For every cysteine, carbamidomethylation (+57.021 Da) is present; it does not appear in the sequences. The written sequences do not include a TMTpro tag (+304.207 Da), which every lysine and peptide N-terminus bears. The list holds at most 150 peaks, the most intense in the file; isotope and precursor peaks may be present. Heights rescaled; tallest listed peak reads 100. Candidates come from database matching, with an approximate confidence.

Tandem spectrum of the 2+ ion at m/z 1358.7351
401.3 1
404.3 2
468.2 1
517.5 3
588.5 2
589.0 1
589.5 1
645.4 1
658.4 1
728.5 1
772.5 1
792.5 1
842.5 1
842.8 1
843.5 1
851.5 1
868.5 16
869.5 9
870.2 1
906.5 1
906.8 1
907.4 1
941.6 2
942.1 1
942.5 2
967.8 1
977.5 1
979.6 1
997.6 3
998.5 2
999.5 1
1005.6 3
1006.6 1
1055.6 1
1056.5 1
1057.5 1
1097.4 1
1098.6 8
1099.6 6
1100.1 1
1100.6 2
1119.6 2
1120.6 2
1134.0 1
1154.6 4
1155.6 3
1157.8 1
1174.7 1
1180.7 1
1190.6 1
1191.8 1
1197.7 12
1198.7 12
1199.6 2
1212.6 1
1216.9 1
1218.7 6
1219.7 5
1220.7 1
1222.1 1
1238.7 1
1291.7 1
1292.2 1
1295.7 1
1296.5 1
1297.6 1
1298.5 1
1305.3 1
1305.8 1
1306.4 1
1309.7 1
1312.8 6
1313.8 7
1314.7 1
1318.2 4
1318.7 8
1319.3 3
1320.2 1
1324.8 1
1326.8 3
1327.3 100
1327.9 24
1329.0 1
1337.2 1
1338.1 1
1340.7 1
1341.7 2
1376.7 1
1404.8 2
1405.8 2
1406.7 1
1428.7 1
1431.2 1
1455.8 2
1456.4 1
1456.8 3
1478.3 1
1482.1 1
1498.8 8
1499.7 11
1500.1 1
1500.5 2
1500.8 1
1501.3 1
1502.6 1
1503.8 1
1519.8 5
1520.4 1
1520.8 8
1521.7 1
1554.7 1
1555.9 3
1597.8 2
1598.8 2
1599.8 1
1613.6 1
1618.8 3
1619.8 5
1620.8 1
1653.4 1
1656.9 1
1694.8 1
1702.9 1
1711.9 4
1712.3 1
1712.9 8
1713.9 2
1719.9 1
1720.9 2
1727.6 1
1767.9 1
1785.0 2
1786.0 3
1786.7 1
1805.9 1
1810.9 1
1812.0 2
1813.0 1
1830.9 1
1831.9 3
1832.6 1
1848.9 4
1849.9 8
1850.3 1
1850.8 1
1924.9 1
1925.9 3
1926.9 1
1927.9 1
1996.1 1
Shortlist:
  VLAGM[Oxidation]NVNVWDVTEPIQELIR [very strong]
PTMs: oxidation on M5 | Monoisotopic mass: 2715.4590 Da | Precursor error: -1.2 ppm | Cleavages seen: 10 of 20 | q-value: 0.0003 | Source protein: Ferredoxin reductase (KY5_2526c, A0A291Q7Y9) | Organism: Streptomyces formicae
Marked peaks:
517.5 → b2
588.5 → b3
868.5 → y7
869.5 → y7 M+1
997.6 → y8
998.5 → y8 M+1
1005.6 → b7
1006.6 → b7 M+1
1098.6 → y9
1099.6 → y9 M+1
1119.6 → b8
1120.6 → b8 M+1
1197.7 → y10
1218.7 → b9
1219.7 → b9 M+1
1312.8 → y11
1498.8 → y12
1519.8 → b11
1618.8 → b12
1711.9 → y14
1831.9 → b14-NH3
1848.9 → b14

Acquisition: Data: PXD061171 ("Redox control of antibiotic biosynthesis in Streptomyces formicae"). Sample origin: Streptomyces formicae. The protein sample was treated with trypsin for digestion. The spectra come from Orbitrap Eclipse, and fragmentation was by CID. The fragment scans are low resolution (about ±0.5 m/z).